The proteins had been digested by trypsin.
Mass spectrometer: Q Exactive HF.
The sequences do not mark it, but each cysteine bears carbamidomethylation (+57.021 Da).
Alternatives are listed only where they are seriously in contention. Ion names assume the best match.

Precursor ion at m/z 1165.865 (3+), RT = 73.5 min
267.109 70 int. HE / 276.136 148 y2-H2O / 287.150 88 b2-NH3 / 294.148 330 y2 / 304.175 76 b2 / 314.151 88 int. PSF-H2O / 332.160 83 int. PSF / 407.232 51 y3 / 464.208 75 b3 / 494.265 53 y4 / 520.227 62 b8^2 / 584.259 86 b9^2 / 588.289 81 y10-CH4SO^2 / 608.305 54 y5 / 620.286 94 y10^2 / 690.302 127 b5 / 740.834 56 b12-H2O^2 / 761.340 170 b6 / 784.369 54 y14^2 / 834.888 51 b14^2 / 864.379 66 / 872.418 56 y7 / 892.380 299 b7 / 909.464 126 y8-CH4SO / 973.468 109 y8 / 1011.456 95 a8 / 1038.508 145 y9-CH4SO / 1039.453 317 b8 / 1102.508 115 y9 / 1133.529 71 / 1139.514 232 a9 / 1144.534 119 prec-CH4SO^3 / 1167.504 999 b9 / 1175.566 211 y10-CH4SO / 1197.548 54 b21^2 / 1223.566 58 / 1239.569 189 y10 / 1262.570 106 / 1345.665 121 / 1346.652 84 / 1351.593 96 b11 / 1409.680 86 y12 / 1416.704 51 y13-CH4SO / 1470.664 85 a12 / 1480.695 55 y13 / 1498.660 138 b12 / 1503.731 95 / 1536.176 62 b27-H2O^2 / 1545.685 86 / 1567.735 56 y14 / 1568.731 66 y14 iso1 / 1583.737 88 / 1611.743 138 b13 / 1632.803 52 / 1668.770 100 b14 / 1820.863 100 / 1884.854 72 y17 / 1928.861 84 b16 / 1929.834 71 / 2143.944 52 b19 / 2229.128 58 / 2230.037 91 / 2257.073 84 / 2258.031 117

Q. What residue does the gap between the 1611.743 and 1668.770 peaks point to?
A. It works out to 57.027, which fits glycine (G) (residue mass 57.021).

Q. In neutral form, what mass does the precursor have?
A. The m/z less the proton mass (1.00728), all multiplied by 3, is 3494.573 Da.

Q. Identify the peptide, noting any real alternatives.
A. FRCPEAMFQPSFLGMESAGIHETTYNSIM(ox)K
Confidence in the match: confident, 99%